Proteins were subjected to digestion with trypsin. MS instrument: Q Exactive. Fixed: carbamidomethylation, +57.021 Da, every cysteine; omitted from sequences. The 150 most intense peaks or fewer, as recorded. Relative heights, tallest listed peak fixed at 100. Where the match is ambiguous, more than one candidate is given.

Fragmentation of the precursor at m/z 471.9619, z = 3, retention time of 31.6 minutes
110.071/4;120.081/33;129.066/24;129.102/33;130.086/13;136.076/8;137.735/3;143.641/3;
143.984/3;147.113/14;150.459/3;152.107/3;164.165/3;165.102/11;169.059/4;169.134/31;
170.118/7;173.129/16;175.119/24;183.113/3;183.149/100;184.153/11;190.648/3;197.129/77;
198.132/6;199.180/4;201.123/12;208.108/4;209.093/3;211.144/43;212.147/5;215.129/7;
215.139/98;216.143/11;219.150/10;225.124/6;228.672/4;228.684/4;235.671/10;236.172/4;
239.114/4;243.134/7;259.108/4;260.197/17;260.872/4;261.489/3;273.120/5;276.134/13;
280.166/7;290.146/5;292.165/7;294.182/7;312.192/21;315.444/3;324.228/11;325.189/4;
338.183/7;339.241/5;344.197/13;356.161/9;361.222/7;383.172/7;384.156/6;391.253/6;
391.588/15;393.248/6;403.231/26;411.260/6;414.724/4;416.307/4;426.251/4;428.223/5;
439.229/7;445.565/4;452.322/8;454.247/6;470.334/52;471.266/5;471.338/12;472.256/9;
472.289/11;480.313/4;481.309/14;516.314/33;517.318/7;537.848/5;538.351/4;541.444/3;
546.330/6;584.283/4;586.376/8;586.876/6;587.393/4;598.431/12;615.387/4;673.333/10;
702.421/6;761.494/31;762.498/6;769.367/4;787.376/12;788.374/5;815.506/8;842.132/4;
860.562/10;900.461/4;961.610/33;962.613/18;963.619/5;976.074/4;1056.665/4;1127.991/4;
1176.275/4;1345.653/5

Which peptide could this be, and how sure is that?
EIPITVYKPIIK - 0.99

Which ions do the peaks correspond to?
y1-18: 129.102
y1-17: 130.086
imm Y: 136.076
y1: 147.113
a2: 215.139
a2 isotope: 216.143
b2-18: 225.124
y4^2+: 235.671
y4^2+ isotope: 236.172
b2: 243.134
y2: 260.197
a3: 312.192
internal IPI: 324.228
internal KPI: 339.241
y10^3+: 391.253
internal PITV: 411.260
y4-18: 452.322
y4: 470.334
y4 isotope: 471.338
y8^2+: 481.309
y9^2+: 537.848
y9^2+ isotope: 538.351
y10^2+: 586.376
y10^2+ isotope: 586.876
y5: 598.431
internal PITVYK: 702.421
y6: 761.494
y6 isotope: 762.498
y7: 860.562
y8: 961.610
y8 isotope: 962.613
y8 2nd isotope: 963.619
Probably mixed in: SLHTYANILLDR/3 at m/z 472.59, with y1 175.119, b2 201.123, y2 290.146, b3 338.183, y3 403.231, b4 439.229, y4 516.314, b6 673.333, b7 787.376, b8 900.461